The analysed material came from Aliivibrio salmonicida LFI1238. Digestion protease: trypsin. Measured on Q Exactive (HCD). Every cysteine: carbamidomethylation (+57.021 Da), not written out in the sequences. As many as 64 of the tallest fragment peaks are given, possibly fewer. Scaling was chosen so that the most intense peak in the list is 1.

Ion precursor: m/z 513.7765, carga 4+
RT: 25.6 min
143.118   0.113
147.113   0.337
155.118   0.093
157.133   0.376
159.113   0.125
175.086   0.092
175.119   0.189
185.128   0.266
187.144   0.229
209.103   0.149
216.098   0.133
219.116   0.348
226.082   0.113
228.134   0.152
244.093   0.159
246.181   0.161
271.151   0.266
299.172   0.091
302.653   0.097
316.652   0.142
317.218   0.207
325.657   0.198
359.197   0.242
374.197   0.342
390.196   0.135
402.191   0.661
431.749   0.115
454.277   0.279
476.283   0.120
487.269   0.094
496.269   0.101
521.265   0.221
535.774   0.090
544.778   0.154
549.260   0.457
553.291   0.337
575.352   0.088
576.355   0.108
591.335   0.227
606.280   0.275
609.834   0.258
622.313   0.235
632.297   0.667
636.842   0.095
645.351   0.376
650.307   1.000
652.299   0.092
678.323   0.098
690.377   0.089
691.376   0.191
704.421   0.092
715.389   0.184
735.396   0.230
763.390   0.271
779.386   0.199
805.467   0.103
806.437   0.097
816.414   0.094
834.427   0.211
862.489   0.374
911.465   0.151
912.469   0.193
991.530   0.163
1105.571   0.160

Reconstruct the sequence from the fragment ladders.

The precursor's neutral mass is 2051.077 Da, given m/z 513.7765 and charge 4+.

y ions: C-terminus first, starting mass water plus a proton (19.018):
y1 147.113: +128.095 = K
y2 246.181: +99.068 = V
y3 317.218: +71.037 = A
y4 454.277: +137.059 = H
y5 591.335: +137.058 = H
y6 704.421: +113.086 = L/I
y7 805.467: +101.046 = T
y8 862.489: +57.022 = G
y9 991.530: +129.041 = E
y10 1105.571: +114.041 = N
End of the y ladder to MH+: 946.51 = a gap (residues unknown)

Series: b; read from: N-terminus; start: a proton (1.007):
b2 271.151: +270.144 = a mass that would fit N + R
b3 402.191: +131.040 = M
b4 549.260: +147.069 = F
b5 650.307: +101.047 = T
b6 763.390: +113.083 = L/I
b7 834.427: +71.037 = A

b 834.427 plus y 1105.571 differs from the neutral mass plus two protons by 113.09 = L/I

So far the sequence reads {270.144}MFTLALNEGTLHHAVK, with masses in place of the unread parts. L = Leu or Ile.

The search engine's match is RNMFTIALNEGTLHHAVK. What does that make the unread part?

270.144 Da is RN, whose residues add up to 270.144.
Calculated mass 2051.073 Da; observed 2051.077 Da.

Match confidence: firm, 99%
Peak annotations:
ion	m/z
y1	147.11
y2	246.18
y3	317.22
y3++	159.11
y4	454.28
y5	591.34
y6	704.42
y7	805.47
y8	862.49
y8++	431.75
y9	991.53
y9++	496.27
y10	1105.57
y10++	553.29
y11++	609.83
y12++	645.35
b2	271.15
b3	402.19
b4	549.26
b5	650.31
b5++	325.66
b6	763.39
b7	834.43
y9-H2O++	487.27
y10-NH3++	544.78
y12-NH3++	636.84
b5-H2O	632.30
b5-H2O++	316.65
b7-H2O	816.41
a3	374.20
a4	521.27
a5	622.31
a6	735.40
a7	806.44
int. IA-CO	157.13
int. IA	185.13
int. HA	209.10
int. NE-CO	216.10
int. NE-H2O	226.08
int. LN	228.13
int. NE	244.09
int. ALN	299.17